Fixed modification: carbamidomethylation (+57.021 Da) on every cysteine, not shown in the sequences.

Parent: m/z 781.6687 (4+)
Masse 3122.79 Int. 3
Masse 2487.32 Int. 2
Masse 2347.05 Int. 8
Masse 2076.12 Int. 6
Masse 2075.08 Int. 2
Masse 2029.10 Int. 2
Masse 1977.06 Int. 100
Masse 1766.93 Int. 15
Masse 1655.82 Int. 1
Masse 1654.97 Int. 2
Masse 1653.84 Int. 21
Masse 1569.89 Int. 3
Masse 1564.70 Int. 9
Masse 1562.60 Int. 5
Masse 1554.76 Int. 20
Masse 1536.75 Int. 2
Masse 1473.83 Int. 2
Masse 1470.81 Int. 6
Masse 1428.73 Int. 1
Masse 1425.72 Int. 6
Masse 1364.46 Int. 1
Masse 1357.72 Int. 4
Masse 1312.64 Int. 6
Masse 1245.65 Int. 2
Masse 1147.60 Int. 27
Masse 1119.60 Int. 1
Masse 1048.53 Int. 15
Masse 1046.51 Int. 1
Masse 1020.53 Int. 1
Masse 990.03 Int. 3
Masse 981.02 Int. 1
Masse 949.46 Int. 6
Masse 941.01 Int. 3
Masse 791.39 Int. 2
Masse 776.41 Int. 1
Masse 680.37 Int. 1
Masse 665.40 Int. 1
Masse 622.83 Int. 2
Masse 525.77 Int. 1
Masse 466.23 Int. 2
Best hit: unidentified

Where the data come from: The biological material was derived from Escherichia coli. The study examines whether an unusual prolyl-tRNA synthetase isoform (ProRSx) and its tRNA (tRNAProA), found mainly in plant-pathogenic Streptomyces, let cells read GCU alanine codons as proline. A GFP-mCherry reporter protein was purified from Escherichia coli and analysed by mass spectrometry to detect Ala→Pro substitutions. Sample conditions: material: affinity-purified GFP-mCherry reporter protein; extract: trypsin and chymotrypsin digest. Digestion: trypsin. Tandem mass spectra were obtained on timsTOF Pro.